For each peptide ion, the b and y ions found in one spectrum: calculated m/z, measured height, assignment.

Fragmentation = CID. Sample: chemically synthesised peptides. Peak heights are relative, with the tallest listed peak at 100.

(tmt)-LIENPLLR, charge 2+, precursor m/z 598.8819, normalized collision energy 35
175.119=18 <y1>
288.203=3 <y2>
343.254=43 <b1>
401.287=3 <y3>
456.338=26 <b2>
498.340=20 <y4>
612.383=53 <y5>
699.424=100 <b4>
741.425=25 <y6>
796.477=4 <b5>
854.509=60 <y7>
909.561=43 <b6>
1022.645=48 <b7>

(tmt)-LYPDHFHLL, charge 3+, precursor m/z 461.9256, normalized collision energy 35
245.186=9 <y2>
333.690=17 <y5^2>
343.254=2 <b1>
382.245=2 <y3>
428.232=12 <b5^2>
439.730=5 <y7^2>
501.766=6 <b6^2>
506.318=14 <b2>
529.313=7 <y4>
570.295=100 <b7^2>
626.837=54 <b8^2>
666.372=4 <y5>
718.397=19 <b4>
781.399=2 <y6>
855.456=2 <b5>
1002.525=6 <b6>

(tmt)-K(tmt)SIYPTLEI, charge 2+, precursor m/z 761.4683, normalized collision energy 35
475.276=12 <y4>
524.334=2 <b5^2>
572.329=10 <y5>
574.858=26 <b6^2>
587.428=3 <b1>
631.400=36 <b7^2>
674.460=2 <b2>
695.921=100 <b8^2>
735.392=4 <y6>
787.544=7 <b3>
950.608=26 <b4>
1148.708=2 <b6>
1261.792=2 <b7>

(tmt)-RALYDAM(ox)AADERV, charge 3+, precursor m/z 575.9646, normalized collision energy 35
274.187=4 <y2>
285.700=1 <b3^2>
386.271=1 <b1>
403.230=50 <y3>
404.187=11 <y7^2>
424.745=37 <b5^2>
460.264=4 <b6^2>
518.257=6 <y4>
533.781=7 <b7^2>
569.300=3 <b8^2>
589.294=1 <y5>
604.818=3 <b9^2>
660.331=4 <y6>
662.332=100 <b10^2>
726.853=6 <b11^2>
848.483=3 <b5>
878.404=9 <y8>

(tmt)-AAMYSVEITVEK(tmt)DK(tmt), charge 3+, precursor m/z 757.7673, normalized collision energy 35
301.207=17 <b1>
372.244=12 <b2>
376.276=62 <y1>
424.784=14 <y3^2>
489.305=14 <y4^2>
491.303=15 <y2>
503.285=18 <b3>
538.839=10 <y5^2>
589.363=18 <y6^2>
645.905=24 <y7^2>
666.348=18 <b4>
710.427=60 <y8^2>
803.477=24 <y10^2>
848.561=14 <y3>
852.449=21 <b6>
885.008=29 <y11^2>
891.000=22 <b12^2>
948.513=100 <b13^2>
950.529=19 <y12^2>
977.603=22 <y4>
981.491=25 <b7>
986.047=25 <y13^2>
1076.672=10 <y5>
1094.575=7 <b8>
1177.719=17 <y6>
1195.623=3 <b9>
1290.803=3 <y7>
1419.846=4 <y8>
1423.734=3 <b11>
1605.946=1 <y10>

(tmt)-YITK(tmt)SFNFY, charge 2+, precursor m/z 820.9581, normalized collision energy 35
329.150=3 <y2>
393.234=15 <b1>
482.815=12 <b4^2>
506.318=9 <b2>
517.779=1 <y6^2>
526.331=11 <b5^2>
599.865=16 <b6^2>
607.365=5 <b3>
624.845=2 <y8^2>
656.887=100 <b7^2>
730.421=46 <b8^2>
964.623=3 <b4>
1034.551=7 <y6>
1051.655=2 <b5>
1135.599=16 <y7>
1198.724=2 <b6>
1248.683=13 <y8>
1312.767=2 <b7>

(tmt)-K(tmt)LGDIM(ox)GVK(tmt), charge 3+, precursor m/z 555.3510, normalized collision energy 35
294.218=2 <b1^2>
350.760=3 <b2^2>
376.276=7 <y1>
379.270=2 <b3^2>
436.784=100 <b4^2>
475.344=2 <y2>
493.326=10 <b5^2>
532.366=9 <y3>
566.844=7 <b6^2>
595.354=4 <b7^2>
644.889=6 <b8^2>
679.401=3 <y4>
792.485=14 <y5>
872.561=1 <b4>

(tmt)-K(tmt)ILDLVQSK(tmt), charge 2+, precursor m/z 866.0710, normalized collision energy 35
376.276=10 <y1>
463.308=17 <y2>
521.357=2 <b5^2>
570.891=3 <b6^2>
572.861=2 <y8^2>
587.428=29 <b1>
591.366=21 <y3>
634.921=3 <b7^2>
678.437=3 <b8^2>
690.435=13 <y4>
700.512=16 <b2>
803.519=96 <y5>
813.596=16 <b3>
918.546=14 <y6>
928.623=100 <b4>
1031.630=16 <y7>
1041.707=15 <b5>
1140.776=24 <b6>
1144.714=25 <y8>
1268.834=18 <b7>
1355.866=8 <b8>

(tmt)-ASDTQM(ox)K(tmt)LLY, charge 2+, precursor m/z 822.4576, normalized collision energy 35
503.266=56 <b3>
618.837=11 <b7^2>
675.379=56 <b8^2>
732.373=100 <b5>
1141.649=44 <y7>

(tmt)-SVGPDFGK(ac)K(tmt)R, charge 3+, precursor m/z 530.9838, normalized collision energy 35
175.119=1 <y1>
317.202=3 <b1>
416.271=3 <b2>
453.790=100 <y5^2>
473.292=3 <b3>
588.340=4 <y8^2>
637.875=4 <y9^2>
685.372=47 <b5>
708.916=5 <b9^2>
906.572=2 <y5>